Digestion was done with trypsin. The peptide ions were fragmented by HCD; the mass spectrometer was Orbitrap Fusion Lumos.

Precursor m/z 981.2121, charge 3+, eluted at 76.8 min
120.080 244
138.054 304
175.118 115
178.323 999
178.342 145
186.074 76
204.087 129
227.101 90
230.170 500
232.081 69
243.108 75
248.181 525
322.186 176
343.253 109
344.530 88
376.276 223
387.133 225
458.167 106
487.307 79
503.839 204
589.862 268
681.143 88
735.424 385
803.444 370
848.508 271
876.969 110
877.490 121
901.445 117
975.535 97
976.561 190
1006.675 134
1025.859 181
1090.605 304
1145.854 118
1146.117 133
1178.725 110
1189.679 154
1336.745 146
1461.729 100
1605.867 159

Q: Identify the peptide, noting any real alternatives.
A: [TMT6plex]-IGSFTIQNVFPQSDGDSSK[TMT6plex]VK[TMT6plex] [99%]

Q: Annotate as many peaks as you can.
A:
  120.080 immonium F
  230.170 cleaved tag
  243.108 QN internal
  343.253 b1
  376.276 y1
  487.307 b3
  503.839 y5++
  589.862 y7++
  735.424 b5
  803.444 y11++
  848.508 b6
  876.969 y12++
  975.535 prec-NH3+++
  976.561 b7
  1006.675 y5
  1090.605 b8
  1146.117 y17-NH3++
  1178.725 y7
  1189.679 b9
  1336.745 b10
  1605.867 y11

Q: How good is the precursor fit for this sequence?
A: Computed m/z 981.2128, giving -0.7 ppm error.

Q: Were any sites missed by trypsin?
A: Cleavage was missed after K19, for a total of 1.

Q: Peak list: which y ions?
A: y1, y5, y7, y11 and y12.